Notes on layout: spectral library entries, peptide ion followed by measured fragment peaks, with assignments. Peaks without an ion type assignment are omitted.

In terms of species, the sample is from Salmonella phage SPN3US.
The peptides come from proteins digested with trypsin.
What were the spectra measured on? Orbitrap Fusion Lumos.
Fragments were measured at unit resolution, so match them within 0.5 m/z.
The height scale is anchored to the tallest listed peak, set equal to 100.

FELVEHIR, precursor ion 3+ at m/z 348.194
BEGIN PEAKS
'110.11': 8 [immonium H]
'120.11': 100 [immonium F]
'175.18': 14 [y(1)]
'213.25': 9 [y(3)^2+]
'249.09': 15 [a(2)]
'288.24': 10 [y(2)]
'327.44': 6 [y(5)^2+]
'408.25': 3 [y(3)-17]
'425.25': 17 [y(3)]
'426.31': 6 [y(3) isotope]
'536.32': 4 [y(4)-18]
'554.32': 25 [y(4)]
'653.40': 16 [y(5)]
END PEAKS
Reliability: 0.99